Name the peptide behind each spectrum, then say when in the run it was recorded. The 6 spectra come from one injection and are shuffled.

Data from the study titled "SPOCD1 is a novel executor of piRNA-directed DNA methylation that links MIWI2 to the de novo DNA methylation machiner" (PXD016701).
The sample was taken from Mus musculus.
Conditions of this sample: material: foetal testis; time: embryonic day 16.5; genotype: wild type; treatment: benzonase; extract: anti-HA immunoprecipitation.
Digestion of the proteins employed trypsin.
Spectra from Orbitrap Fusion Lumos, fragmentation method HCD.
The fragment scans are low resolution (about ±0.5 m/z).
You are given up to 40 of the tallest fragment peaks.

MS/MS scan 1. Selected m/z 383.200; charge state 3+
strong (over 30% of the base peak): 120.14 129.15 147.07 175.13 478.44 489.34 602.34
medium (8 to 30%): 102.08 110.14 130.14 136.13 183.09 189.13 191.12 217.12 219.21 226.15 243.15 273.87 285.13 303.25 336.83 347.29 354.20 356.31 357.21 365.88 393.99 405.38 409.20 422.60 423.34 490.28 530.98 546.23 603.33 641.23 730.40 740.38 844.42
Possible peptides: {"SSENQIWKR": 0.99}
Fragment assignments: y2 +KR at 303.25, y3 +W at 489.34, y4 +I at 602.34, y5 +Q at 730.40, y5++ at 365.88, y6 +N at 844.42, y8++ +SE at 530.98, y8+++ at 354.20, b5 at 546.23, b5++ at 273.87, a2 at 147.07, y1 or b2 at 175.13, b8-H2O++ or y7-H2O++ at 478.44, y3 iso1 at 490.28, y4 iso1 at 603.33
RT: 42.4 min

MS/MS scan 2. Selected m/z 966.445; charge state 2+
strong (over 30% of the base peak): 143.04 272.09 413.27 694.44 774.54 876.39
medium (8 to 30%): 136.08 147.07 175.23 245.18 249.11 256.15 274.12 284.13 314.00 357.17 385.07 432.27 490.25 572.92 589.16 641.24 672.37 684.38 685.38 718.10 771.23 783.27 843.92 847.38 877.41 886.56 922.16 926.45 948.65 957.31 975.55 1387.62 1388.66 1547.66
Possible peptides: {"AAEIC[Carbamidomethyl]PWEVGTEVGEER": 0.99}
Fragment assignments: y1 +R at 175.23, y4 +GEE at 490.25, y5 +V at 589.16, y6 +E at 718.10, y8 +GT at 876.39, y9 +V at 975.55, y12 +PWE at 1387.62, y12++ at 694.44, y13 +C[Carbamidomethyl] at 1547.66, y13++ at 774.54, b2 +AA at 143.04, b3 +E at 272.09, b4 +I at 385.07, y15-H2O++ at 886.56, a4 at 357.17, y8 iso1 at 877.41, y12 iso1 at 1388.66
RT: 93.8 min

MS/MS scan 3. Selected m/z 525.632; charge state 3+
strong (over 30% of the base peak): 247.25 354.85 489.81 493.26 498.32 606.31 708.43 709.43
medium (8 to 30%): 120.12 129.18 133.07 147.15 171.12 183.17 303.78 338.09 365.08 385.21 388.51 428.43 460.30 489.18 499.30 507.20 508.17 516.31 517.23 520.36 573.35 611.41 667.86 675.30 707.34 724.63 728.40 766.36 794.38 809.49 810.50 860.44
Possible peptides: {"HGAVQLC[Carbamidomethyl]TPLLLPR": 0.99}
Fragment assignments: y3 +LPR at 385.21, y4 +L at 498.32, y5 +L at 611.41, y6 +P at 708.43, y6++ at 354.85, y7 +T at 809.49, b4 at 365.08, b4++ at 183.17, b5 +Q at 493.26, b5++ at 247.25, b6 +L at 606.31, b6++ at 303.78, b7 +C[Carbamidomethyl] at 766.36, y4 iso1 at 499.30, y6 iso1 at 709.43, y7 iso1 at 810.50
RT: 87.9 min

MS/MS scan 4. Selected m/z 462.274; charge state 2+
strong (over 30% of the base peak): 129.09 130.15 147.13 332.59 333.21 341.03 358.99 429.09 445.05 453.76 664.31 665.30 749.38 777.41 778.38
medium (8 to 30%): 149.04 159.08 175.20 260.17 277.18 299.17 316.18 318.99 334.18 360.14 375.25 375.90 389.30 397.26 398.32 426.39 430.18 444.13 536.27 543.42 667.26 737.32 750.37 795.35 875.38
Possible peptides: {"KMEFKIK": 0.98}
Fragment assignments: y1 +K at 147.13, y6 at 795.35, y6++ at 398.32, b4 at 536.27, b6 +KI at 777.41, y1-H2O at 129.09, b2 or y2 at 260.17, y5++ or b5++ at 332.59, y5 or b5 at 664.31
RT: 29.8 min

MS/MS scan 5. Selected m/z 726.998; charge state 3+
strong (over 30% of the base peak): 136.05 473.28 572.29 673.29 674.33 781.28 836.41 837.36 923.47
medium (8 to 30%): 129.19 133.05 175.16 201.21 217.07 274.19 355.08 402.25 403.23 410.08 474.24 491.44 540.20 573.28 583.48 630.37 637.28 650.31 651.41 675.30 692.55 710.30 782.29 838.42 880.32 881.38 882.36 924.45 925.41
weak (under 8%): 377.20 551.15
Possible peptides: {"NEKYDMVTDC[Carbamidomethyl]SYTVAQVR": 0.99}
Fragment assignments: y1 +R at 175.16, y2 +V at 274.19, y3 +Q at 402.25, y4 +A at 473.28, y5 +V at 572.29, y6 +T at 673.29, y7 +Y at 836.41, y8 +S at 923.47, b6 at 781.28, b7 +V at 880.32, b8++ +T at 491.44, b3-NH3 at 355.08, b9-NH3++ or b9-H2O++ at 540.20, b5 or y11++ at 650.31, Imm-Y at 136.05, y4 iso1 at 474.24, y5 iso1 at 573.28, y6 iso1 at 674.33, b6 iso1 at 782.29, y7 iso1 at 837.36, b7 iso1 at 881.38, y8 iso1 at 924.45
RT: 73.8 min

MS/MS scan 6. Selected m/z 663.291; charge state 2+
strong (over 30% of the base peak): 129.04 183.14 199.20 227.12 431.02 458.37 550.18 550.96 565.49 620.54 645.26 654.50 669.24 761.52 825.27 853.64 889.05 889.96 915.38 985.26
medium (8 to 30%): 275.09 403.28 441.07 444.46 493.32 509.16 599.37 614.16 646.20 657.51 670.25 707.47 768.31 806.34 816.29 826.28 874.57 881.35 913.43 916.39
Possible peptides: {"LINC[Carbamidomethyl]GVC[Carbamidomethyl]SSC[Carbamidomethyl]R": 0.99}
Fragment assignments: y4 at 509.16, y5 +C[Carbamidomethyl] at 669.24, y6 +V at 768.31, y7 +G at 825.27, y8 +C[Carbamidomethyl] at 985.26, y8++ at 493.32, y9++ +N at 550.18, b2 +LI at 227.12, a2 at 199.20, parent-H2O++ at 654.50, y5 iso1 at 670.25, y7 iso1 at 826.28
RT: 48.5 min